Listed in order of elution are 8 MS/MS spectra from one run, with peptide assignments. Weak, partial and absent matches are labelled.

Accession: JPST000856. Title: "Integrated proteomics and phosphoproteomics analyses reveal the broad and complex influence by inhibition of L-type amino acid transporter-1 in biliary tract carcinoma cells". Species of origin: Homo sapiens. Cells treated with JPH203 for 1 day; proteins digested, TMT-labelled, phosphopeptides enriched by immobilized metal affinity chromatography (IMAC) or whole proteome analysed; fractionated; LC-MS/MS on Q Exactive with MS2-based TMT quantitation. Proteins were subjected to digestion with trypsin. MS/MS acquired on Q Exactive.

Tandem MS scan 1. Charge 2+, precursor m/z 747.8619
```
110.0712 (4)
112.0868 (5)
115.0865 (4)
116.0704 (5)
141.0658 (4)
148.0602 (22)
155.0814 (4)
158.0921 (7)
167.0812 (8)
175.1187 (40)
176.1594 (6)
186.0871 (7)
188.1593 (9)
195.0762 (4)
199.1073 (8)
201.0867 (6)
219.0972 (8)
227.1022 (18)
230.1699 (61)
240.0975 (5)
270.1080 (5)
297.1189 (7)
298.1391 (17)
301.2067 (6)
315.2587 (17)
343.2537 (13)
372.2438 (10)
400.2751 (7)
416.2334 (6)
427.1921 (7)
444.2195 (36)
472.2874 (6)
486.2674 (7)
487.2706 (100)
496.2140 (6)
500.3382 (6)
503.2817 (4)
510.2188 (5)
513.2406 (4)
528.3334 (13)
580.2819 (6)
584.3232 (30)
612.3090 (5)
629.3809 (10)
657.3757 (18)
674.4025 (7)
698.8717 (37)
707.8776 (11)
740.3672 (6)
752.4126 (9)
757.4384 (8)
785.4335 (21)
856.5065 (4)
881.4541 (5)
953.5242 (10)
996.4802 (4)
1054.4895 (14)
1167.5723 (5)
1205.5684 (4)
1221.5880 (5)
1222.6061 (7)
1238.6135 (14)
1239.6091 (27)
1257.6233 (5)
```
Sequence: [+229.1629]-IGQEQVS[+79.9663]PGDR, 99%
Fragment assignments: [(230.17, "cleaved tag"), (175.12, "y1"), (698.87, "parent-H3PO4++"), (444.22, "y4"), (785.43, "b5"), (657.38, "b4"), (315.26, "a1"), (1054.49, "y10-H3PO4"), (528.33, "b3"), (343.25, "b1"), (953.52, "b7-H3PO4"), (629.38, "a4"), (757.44, "a5"), (158.09, "y1-NH3"), (427.19, "y4-NH3"), (400.28, "b2"), (500.34, "a3"), (740.37, "y7-H3PO4"), (112.09, "R-NH3 immonium"), (612.31, "y6-H3PO4"), (270.11, "int(PGD)"), (513.24, "y5-H3PO4"), (1205.57, "b9")]

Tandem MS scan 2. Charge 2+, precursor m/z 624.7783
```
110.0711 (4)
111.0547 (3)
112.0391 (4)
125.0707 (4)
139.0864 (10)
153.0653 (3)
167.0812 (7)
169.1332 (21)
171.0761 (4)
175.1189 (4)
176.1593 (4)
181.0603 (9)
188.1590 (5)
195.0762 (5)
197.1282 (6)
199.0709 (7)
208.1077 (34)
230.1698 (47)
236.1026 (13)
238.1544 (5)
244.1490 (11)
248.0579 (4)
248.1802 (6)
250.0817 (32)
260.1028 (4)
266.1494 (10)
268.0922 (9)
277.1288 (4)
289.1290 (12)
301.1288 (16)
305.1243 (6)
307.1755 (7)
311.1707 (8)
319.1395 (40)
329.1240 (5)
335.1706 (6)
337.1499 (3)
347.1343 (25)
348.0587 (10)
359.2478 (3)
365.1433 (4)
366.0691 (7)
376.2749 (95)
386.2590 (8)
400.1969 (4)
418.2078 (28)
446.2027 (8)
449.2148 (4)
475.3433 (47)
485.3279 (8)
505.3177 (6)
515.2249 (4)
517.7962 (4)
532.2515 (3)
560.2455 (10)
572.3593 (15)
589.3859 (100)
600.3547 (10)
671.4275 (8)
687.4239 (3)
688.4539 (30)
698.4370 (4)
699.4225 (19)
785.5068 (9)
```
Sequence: [+42.0106]-S[+79.9663]SS[+79.9663]PVNVK[+229.1629], 50% / [+42.0106]-SS[+79.9663]S[+79.9663]PVNVK[+229.1629], 50%
Fragment assignments under the best match: [(589.39, "y3"), (376.27, "y1"), (230.17, "cleaved tag"), (475.34, "y2"), (688.45, "y4"), (572.36, "y3-NH3"), (785.51, "y5"), (311.17, "int(PVN)"), (671.43, "y4-NH3"), (366.07, "b3-H3PO4"), (199.07, "b2-H3PO4"), (359.25, "y1-NH3")]

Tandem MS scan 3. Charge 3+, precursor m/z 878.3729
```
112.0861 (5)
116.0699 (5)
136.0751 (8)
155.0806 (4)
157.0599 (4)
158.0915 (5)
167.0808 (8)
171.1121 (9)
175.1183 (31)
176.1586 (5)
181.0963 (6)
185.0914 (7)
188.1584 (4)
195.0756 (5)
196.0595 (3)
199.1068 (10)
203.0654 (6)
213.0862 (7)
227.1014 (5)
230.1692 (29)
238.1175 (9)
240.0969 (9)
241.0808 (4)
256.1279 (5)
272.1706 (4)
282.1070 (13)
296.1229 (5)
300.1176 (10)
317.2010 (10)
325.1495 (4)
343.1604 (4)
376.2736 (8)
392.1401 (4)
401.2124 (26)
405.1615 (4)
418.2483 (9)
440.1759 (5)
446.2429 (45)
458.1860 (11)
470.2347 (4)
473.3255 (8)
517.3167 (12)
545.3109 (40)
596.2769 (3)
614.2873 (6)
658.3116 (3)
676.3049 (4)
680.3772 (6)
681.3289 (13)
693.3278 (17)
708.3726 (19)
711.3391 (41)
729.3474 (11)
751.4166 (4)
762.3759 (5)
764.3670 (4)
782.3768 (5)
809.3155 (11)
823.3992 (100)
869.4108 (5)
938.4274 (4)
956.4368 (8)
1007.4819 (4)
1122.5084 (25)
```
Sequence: [+229.1629]-SEVYDPSDPTGSDSSAPGSS[+79.9663]PER, 90% / [+229.1629]-SEVYDPSDPTGSDSSAPGS[+79.9663]SPER, 5%
Fragment assignments under the best match: [(823.40, "b5"), (446.24, "b2"), (711.34, "y7-H3PO4"), (545.31, "b3"), (175.12, "y1"), (230.17, "cleaved tag"), (401.21, "y3"), (1122.51, "b8"), (708.37, "b4"), (282.11, "int(DPS-H2O)"), (517.32, "a3"), (809.32, "y7"), (458.19, "int(PTGSD)"), (199.11, "int(PT)"), (300.12, "int(DPS)"), (317.20, "b1"), (418.25, "a2"), (171.11, "int(PT-CO)"), (238.12, "int(PTG-H2O)"), (136.08, "Y immonium"), (167.08, "int(PS-H2O)"), (956.44, "y10-H3PO4"), (213.09, "int(DP)"), (185.09, "int(PS)"), (680.38, "a4"), (181.10, "int(PT-H2O)"), (203.07, "int(SD)"), (614.29, "y6-H3PO4"), (112.09, "R-NH3 immonium"), (227.10, "int(PE)"), (782.38, "y8-H3PO4"), (869.41, "y9-H3PO4"), (158.09, "y1-NH3"), (256.13, "int(PTG)"), (343.16, "int(PTGS)"), (155.08, "int(PG)"), (1007.48, "b7"), (470.23, "y4-H3PO4"), (405.16, "y7++")]

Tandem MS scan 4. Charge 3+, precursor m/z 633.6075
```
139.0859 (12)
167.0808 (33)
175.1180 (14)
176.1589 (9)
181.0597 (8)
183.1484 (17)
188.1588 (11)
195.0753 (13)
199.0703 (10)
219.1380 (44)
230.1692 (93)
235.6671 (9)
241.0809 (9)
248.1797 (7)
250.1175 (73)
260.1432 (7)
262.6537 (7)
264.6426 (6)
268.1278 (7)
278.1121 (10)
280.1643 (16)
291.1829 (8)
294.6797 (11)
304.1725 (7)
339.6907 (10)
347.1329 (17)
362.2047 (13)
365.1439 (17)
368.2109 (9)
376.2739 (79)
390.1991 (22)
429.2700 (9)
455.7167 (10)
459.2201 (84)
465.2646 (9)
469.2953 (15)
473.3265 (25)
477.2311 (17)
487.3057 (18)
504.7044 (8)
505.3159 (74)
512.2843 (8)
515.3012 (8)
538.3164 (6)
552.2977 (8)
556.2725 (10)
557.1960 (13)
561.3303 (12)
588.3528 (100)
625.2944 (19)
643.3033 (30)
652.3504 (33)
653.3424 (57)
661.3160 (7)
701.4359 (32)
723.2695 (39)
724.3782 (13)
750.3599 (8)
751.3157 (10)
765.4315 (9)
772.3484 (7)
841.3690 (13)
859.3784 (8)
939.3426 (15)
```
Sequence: [+229.1629]-C[+57.0215]S[+79.9663]PSES[+79.9663]PLM[+15.9949]EK[+229.1629], 98%
Fragment assignments: [(588.35, "y3-CH4SO"), (230.17, "cleaved tag"), (459.22, "b2-H3PO4"), (376.27, "y1"), (505.32, "y2"), (723.27, "b4-H2O"), (652.35, "y3"), (701.44, "y4-CH4SO"), (643.30, "b4-H3PO4"), (390.20, "b1"), (487.31, "y2-H2O"), (939.34, "b6-H3PO4"), (557.20, "b2"), (362.20, "a1"), (556.27, "b3-H3PO4"), (765.43, "y4"), (772.35, "b5-H3PO4")]

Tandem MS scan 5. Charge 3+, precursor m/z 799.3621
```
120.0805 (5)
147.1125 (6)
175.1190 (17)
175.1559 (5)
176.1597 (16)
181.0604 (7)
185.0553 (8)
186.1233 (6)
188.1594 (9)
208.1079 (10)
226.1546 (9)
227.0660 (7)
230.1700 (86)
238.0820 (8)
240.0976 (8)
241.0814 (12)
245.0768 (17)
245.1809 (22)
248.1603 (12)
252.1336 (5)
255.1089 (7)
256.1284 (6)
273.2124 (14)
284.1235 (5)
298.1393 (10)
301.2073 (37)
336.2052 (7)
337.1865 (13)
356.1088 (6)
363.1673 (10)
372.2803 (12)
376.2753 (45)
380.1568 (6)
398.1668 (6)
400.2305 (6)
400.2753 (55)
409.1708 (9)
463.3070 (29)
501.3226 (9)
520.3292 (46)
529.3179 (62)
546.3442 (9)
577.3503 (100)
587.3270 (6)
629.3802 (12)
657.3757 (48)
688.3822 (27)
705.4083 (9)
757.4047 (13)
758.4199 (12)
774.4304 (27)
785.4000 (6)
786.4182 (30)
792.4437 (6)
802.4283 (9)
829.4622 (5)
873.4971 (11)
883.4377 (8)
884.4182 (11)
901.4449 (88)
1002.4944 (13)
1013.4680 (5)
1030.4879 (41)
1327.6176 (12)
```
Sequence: [+229.1629]-AVEQEDELS[+79.9663]DVS[+79.9663]QGGSK[+229.1629], 99%
Fragment assignments: [(577.35, "y4"), (901.44, "b6"), (230.17, "cleaved tag"), (529.32, "b3"), (400.28, "b2"), (657.38, "b4"), (520.33, "y3"), (376.28, "y1"), (1030.49, "b7"), (301.21, "b1"), (786.42, "b5"), (463.31, "y2"), (774.43, "y6-H3PO4"), (688.38, "y5-NH3"), (245.08, "int(ED)"), (273.21, "a1"), (1002.49, "a7"), (758.42, "a5"), (629.38, "a4"), (372.28, "a2"), (1327.62, "b10-H3PO4"), (873.50, "y7-H3PO4"), (884.42, "b6-NH3"), (705.41, "y5"), (501.32, "a3"), (883.44, "b6-H2O"), (227.07, "int(ED-H2O)"), (1013.47, "b7-NH3")]

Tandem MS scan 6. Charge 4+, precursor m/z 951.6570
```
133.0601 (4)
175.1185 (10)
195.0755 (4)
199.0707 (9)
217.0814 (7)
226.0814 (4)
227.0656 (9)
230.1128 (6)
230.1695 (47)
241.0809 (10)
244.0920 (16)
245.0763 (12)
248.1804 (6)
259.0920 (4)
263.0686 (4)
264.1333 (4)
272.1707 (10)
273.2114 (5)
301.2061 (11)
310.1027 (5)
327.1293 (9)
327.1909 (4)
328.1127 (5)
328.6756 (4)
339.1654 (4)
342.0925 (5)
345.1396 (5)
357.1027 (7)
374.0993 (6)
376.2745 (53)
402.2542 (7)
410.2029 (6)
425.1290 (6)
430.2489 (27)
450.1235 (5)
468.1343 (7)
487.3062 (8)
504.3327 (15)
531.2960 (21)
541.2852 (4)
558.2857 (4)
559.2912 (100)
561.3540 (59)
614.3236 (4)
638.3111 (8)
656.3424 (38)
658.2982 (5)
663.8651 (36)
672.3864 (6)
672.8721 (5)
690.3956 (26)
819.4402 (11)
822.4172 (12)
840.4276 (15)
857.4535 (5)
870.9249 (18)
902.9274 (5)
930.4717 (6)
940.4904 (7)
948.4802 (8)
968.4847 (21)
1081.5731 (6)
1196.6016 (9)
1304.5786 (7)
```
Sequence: [+229.1629]-AEEPPSQLDQDTQVQDM[+15.9949]DEGS[+79.9663]DDEEEGQK[+229.1629], 75% / [+229.1629]-AEEPPSQLDQDT[+79.9663]QVQDM[+15.9949]DEGSDDEEEGQK[+229.1629], 25%
Fragment assignments under the best match: [(559.29, "b3"), (561.35, "y3"), (376.27, "y1"), (230.17, "cleaved tag"), (656.34, "b4"), (430.25, "b2"), (690.40, "y4"), (968.48, "b7"), (531.30, "a3"), (244.09, "int(DQ)"), (840.43, "b6"), (504.33, "y2"), (822.42, "b6-H2O"), (245.08, "int(DE)"), (819.44, "y5"), (301.21, "b1"), (241.08, "int(EE-H2O)"), (327.13, "int(QDT-H2O)"), (1196.60, "b9"), (199.07, "int(DT-H2O)"), (227.07, "int(DE-H2O)"), (638.31, "int(PPSQLD)"), (487.31, "y2-NH3"), (948.48, "y6"), (217.08, "int(DT)"), (1304.58, "y10-H3PO4"), (402.25, "a2"), (940.49, "a7"), (1081.57, "b8"), (410.20, "int(PPSQ)"), (672.39, "y4-H2O"), (930.47, "y6-H2O"), (230.11, "int(TQ)"), (273.21, "a1"), (345.14, "int(QDT)"), (263.07, "int(DM[+15.9949])"), (541.29, "b3-H2O"), (259.09, "int(EE)")]

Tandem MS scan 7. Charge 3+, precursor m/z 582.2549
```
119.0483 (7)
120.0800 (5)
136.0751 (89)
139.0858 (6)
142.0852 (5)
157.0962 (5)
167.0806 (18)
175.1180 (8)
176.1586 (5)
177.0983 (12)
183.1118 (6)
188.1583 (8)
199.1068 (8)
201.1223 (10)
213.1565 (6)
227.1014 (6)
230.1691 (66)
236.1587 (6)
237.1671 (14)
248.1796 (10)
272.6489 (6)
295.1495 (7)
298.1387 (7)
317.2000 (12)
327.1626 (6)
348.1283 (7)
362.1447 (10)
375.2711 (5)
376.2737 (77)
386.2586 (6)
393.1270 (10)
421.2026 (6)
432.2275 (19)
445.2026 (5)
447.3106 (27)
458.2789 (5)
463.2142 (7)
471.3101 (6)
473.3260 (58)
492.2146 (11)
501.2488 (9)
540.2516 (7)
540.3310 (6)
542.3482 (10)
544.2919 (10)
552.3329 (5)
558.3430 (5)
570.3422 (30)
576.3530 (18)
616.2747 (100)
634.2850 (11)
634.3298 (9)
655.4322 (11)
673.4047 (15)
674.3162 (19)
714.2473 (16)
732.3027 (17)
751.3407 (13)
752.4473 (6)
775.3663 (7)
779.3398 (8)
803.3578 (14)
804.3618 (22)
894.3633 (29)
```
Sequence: [+229.1629]-SDS[+79.9663]DYDLS[+79.9663]PK[+229.1629], 99%
Fragment assignments: [(616.27, "b4-H3PO4"), (136.08, "Y immonium"), (376.27, "y1"), (230.17, "cleaved tag"), (473.33, "y2"), (894.36, "b6-H3PO4"), (432.23, "b2"), (714.25, "b4"), (237.17, "y2++"), (317.20, "b1"), (655.43, "y4-H3PO4"), (542.35, "y3-H3PO4"), (501.25, "b3-H3PO4"), (779.34, "b5-H3PO4")]

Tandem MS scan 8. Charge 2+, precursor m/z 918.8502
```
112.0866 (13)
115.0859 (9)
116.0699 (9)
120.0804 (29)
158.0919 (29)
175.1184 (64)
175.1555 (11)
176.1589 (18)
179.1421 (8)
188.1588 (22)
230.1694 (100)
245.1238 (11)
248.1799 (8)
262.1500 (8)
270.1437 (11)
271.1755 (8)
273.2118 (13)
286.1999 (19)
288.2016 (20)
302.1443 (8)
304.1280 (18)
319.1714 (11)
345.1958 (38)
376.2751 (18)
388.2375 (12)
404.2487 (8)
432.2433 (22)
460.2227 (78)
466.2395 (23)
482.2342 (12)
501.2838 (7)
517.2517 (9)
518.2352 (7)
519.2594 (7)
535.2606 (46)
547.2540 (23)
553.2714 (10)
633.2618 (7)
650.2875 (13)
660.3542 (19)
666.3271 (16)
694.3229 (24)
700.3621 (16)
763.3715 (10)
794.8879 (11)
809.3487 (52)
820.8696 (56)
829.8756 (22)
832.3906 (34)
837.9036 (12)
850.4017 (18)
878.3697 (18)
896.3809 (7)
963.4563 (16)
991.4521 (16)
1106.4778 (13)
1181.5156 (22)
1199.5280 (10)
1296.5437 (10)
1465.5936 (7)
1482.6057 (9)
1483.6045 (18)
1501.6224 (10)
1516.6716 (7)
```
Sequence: [+229.1629]-DDSFDS[+79.9663]LDS[+79.9663]FGSR, 99%
Fragment assignments: [(230.17, "cleaved tag"), (460.22, "b2"), (175.12, "y1"), (809.35, "b5"), (535.26, "y5-H3PO4"), (345.20, "b1"), (158.09, "y1-NH3"), (120.08, "F immonium"), (694.32, "b4"), (547.25, "b3"), (466.24, "y4"), (878.37, "b6-H3PO4"), (991.45, "b7-H3PO4"), (666.33, "a4"), (1106.48, "b8-H3PO4"), (112.09, "R-NH3 immonium"), (650.29, "y6-H3PO4"), (319.17, "y3"), (245.12, "y2-NH3"), (763.37, "y7-H3PO4"), (262.15, "y2"), (302.14, "y3-NH3"), (519.26, "a3")]